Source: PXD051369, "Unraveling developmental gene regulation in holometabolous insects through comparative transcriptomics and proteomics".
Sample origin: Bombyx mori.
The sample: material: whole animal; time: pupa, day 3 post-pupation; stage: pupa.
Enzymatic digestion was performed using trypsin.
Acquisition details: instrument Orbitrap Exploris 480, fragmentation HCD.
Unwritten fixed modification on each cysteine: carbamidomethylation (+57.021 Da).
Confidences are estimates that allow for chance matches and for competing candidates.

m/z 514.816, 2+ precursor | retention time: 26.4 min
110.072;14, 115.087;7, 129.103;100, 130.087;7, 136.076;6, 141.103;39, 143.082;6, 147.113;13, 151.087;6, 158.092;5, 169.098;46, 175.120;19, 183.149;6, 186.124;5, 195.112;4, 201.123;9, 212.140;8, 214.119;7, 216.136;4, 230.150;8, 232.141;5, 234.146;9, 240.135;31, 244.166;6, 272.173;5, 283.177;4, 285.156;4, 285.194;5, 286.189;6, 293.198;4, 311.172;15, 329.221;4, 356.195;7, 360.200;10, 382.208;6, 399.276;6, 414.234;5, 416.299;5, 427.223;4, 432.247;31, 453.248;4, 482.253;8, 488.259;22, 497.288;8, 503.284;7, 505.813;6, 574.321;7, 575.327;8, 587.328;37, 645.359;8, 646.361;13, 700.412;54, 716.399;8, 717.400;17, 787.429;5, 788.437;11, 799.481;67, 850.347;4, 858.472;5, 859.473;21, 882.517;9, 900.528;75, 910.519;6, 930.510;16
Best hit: KTVLVQGQR
Confidence: confident
Close rivals: none
Formula: C44H81N15O13; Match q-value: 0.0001; Protein match: Large ribosomal subunit protein eL18 (RpL18, Q5UAS1)
Peak identities: 900.528 -> y8, 799.481 -> y7, 700.412 -> y6, 587.328 -> y5, 488.259 -> y4, 175.120 -> y1, 360.200 -> y3, 882.517 -> y8-18, 230.150 -> b2, 212.140 -> b2-18, 505.813 -> precursor-18^2, 158.092 -> y1-17, 329.221 -> b3, 285.156 -> int. VQG